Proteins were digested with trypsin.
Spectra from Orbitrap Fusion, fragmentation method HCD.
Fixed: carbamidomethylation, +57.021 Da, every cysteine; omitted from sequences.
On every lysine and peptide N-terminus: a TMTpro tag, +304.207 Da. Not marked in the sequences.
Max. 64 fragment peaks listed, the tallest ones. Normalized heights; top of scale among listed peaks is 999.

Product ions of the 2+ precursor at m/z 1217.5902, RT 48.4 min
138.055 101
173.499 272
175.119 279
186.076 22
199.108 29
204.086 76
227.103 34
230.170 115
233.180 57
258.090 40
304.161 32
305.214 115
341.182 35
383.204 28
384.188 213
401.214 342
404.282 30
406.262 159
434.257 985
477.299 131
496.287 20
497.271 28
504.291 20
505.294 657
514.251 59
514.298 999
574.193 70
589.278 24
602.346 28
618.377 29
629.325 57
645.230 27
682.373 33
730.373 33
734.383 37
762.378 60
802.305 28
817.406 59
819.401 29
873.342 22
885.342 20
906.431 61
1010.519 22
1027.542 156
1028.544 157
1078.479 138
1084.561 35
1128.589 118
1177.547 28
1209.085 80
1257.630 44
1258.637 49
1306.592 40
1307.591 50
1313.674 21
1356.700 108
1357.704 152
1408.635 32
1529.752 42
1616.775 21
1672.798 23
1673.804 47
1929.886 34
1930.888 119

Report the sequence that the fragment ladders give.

Precursor at m/z 1217.5902 and 2+, hence neutral mass 2433.166 Da.

y series, read from the C-terminus, beginning at water plus a proton (19.018):
y1 175.119: +156.101 = R
y2 304.161: +129.042 = E
y3 401.214: +97.053 = P
y4 514.298: +113.084 = L/I
y5 629.325: +115.027 = D
y6 730.373: +101.048 = T
y7 817.406: +87.033 = S
y9 1027.542: +210.136 = a gap that could be L/I + P
y10 1128.589: +101.047 = T
y11 1257.630: +129.041 = E
y12 1356.700: +99.070 = V
y ion 1672.798: +316.098 = a gap, left open
y ion 1929.886: +257.088 = a gap that could be C(+57.02) + P, or E + Q
End of the y ladder to MH+: 504.29 = a gap that could be A + E, after taking off the terminal +304.21

b-ion ladder, read starting at the N-terminus, from a single proton (1.007):
b1 434.257: +433.250 = E with the terminal +304.21
b2 505.294: +71.037 = A
b3 602.346: +97.052 = P
b4 762.378: +160.032 = C(+57.02)
b5 819.401: +57.023 = G
b6 906.431: +87.030 = S
b8 1078.479: +172.048 = a gap that could be D + G
b9 1177.547: +99.068 = V
b10 1306.592: +129.045 = E

Sequence with mass gaps: EAPCGS<gap 172.048>VET<gap 210.136>STDLPER. L = Leu or Ile.

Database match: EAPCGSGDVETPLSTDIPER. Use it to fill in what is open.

172.048 Da is GD, whose residues add up to 172.048.
210.136 Da is PL, whose residues add up to 210.137.
Its calculated mass is 2433.165 Da, and the precursor gives 2433.166.

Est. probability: 99%
Annotated peaks: y1 = 175.119, y2 = 304.161, y3 = 401.214, y4 = 514.298, y5 = 629.325, y6 = 730.373, y7 = 817.406, y9 = 1027.542, y10 = 1128.589, y11 = 1257.630, y12 = 1356.700, y16 = 1672.798, y18 = 1929.886, b1 = 434.257, b2 = 505.294, b3 = 602.346, b4 = 762.378, b5 = 819.401, b6 = 906.431, b8 = 1078.479, b9 = 1177.547, b10 = 1306.592, y3-H2O = 383.204, y3-NH3 = 384.188, y4-H2O = 496.287, y4-NH3 = 497.271, y9-NH3 = 1010.519, a1 = 406.262, a2 = 477.299, a4 = 734.383, parent-NH3 2+ = 1209.085, internal TP = 199.108, internal PE = 227.103, internal PC = 258.090, internal PLSTD = 514.251, internal PCGSGD = 574.193, cleaved tag = 305.214, y9 isotope = 1028.544, y11 isotope = 1258.637, b10 isotope = 1307.591, y12 isotope = 1357.704